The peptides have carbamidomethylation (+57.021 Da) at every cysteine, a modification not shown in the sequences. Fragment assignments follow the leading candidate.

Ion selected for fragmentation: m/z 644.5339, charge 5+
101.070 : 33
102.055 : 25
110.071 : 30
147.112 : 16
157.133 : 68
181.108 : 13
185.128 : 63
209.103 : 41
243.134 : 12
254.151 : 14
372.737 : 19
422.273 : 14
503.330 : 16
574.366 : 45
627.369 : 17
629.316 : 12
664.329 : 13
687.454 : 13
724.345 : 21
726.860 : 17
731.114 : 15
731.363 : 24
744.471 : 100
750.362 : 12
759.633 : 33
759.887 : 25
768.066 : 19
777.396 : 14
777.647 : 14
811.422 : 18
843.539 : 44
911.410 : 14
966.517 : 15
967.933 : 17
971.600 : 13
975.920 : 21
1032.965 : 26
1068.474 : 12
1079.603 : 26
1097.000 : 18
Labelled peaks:
y_1: 147.112
y_4: 503.330
y_5: 574.366
y_6: 687.454
y_7: 744.471
y_7++: 372.737
y_8: 843.539
y_8++: 422.273
y_9: 971.600
b_2: 185.128
a_2: 157.133
int. AH-CO: 181.108
int. AH: 209.103
int. IE: 243.134
imm(Q): 101.070
imm(E): 102.055
imm(H): 110.071
Likeliest peptide: LAIEAGFHHIDSAHVYNNEEQVGLAIRSK (90%)
Theoretical neutral mass: 3217.6269 Da
Precursor mass error: +1.9 ppm
Intensity explained: 58%
Protein's organism: Homo sapiens
Observed mass: 3217.633 Da

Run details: Origin (species): Homo sapiens. Digest: trypsin. Which fragmentation method? HCD.